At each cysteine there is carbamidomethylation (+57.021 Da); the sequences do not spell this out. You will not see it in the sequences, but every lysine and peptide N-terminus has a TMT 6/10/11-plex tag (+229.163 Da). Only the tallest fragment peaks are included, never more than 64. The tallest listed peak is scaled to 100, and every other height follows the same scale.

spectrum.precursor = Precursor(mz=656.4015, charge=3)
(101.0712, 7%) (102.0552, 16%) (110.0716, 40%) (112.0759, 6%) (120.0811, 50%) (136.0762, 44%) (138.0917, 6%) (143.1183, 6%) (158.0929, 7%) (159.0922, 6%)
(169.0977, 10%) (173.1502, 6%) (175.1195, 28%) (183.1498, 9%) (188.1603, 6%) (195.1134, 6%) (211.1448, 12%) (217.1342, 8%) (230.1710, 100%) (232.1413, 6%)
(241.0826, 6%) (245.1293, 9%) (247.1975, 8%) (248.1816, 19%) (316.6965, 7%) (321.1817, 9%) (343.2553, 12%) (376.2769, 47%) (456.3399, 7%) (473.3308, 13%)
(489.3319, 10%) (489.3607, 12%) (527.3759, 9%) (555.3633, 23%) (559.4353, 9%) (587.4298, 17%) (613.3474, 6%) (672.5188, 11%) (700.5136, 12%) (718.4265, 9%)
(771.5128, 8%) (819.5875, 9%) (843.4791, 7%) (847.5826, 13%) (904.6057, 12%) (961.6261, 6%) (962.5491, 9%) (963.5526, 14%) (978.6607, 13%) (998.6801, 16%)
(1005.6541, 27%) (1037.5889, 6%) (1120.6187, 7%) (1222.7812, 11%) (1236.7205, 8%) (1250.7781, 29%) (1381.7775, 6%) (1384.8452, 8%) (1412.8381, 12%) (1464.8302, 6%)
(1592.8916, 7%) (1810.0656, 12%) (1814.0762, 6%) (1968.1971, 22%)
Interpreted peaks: 230.1710: intact tag, 120.0811: Imm-F, 136.0762: Imm-Y, 175.1195: y1, 1005.6541: b5, 555.3633: y5, 587.4298: b1, 847.5826: b3, 1412.8381: b8, 904.6057: b4, 700.5136: b2, 672.5188: a2, 819.5875: a3, 962.5491: y8, 718.4265: y6, 559.4353: a1, 1384.8452: a8, 158.0929: y1-NH3, 1120.6187: y10, 232.1413: y2
Matches: {"KLFGTPFYPLIGR": "99%"}
Modified residues: only the fixed ones | Formula: C91[13C]8H153N19[15N]2O20 | Calculated monoisotopic mass: 1966.1810 Da | Precursor error: +0.9 ppm | Matched intensity: 45% | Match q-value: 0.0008 | Protein match: Terminal uridylyltransferase 4 (TUT4, Q5TAX3) | Organism: Homo sapiens | Stretches of unproven order: P6-F7, P9-I11

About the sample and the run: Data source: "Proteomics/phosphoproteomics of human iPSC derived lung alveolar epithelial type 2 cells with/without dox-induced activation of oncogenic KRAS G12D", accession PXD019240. The analysed material came from Homo sapiens. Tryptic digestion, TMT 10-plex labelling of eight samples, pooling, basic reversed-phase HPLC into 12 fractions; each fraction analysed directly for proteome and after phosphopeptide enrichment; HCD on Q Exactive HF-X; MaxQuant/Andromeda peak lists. Sample conditions: strain: iPSC line with NKX2-1 GFP and SFTPC tdTomato reporters; material: iPSC-derived alveolar epithelial type 2 cells; genotype: doxycycline-inducible KRAS G12D in AAVS1; extract: whole proteome; tmt mix: doxycycline vs vehicle. Peptides were produced with trypsin as the protease. Spectra were acquired on Q Exactive HF-X. Fragment peaks have been charge-reduced to 1+ wherever their charge could be determined.